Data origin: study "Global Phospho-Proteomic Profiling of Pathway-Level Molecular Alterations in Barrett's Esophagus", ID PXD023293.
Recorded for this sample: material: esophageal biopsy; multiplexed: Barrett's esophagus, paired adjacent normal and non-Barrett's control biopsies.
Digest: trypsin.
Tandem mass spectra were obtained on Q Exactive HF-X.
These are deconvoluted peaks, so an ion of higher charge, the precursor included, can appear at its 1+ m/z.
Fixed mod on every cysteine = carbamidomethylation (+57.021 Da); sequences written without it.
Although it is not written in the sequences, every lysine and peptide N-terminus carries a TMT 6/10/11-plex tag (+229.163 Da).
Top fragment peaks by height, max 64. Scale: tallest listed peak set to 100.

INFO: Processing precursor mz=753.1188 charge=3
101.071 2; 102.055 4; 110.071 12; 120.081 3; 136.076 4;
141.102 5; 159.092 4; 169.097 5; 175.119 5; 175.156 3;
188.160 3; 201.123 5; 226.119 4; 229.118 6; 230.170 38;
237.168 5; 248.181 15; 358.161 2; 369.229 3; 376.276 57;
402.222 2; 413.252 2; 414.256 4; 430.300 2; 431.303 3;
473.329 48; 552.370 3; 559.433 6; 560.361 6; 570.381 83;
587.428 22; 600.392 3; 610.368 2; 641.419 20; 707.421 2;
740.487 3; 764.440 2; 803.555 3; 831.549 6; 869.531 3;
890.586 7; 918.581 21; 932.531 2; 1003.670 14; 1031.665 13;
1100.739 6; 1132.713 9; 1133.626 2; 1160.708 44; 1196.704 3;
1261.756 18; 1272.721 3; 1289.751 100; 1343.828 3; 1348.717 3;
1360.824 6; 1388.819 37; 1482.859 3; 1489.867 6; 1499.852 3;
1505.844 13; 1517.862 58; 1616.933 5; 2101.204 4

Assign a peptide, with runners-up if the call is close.
KPFSIEEVEVAPPK
P(correct): 0.99
Close rivals: none

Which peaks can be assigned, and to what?
102.055 → E immonium
120.081 → F immonium
141.102 → internal AP-CO
169.097 → internal AP
201.123 → internal SI
229.118 → internal EV
230.170 → cleaved tag
237.168 → y2++
358.161 → internal EEV
376.276 → y1+
473.329 → y2+
552.370 → y3-H2O+
559.433 → a1+
570.381 → y3+
587.428 → b1+
641.419 → y4+
740.487 → y5+
803.555 → a3+
831.549 → b3+
869.531 → y6+
890.586 → a4+
918.581 → b4+
932.531 → b13-H2O++
1003.670 → a5+
1031.665 → b5+
1132.713 → a6+
1160.708 → b6+
1261.756 → a7+
1272.721 → b7-NH3+
1289.751 → b7+
1360.824 → a8+
1388.819 → b8+
1489.867 → a9+
1499.852 → b9-H2O+
1517.862 → b9+
1616.933 → b10+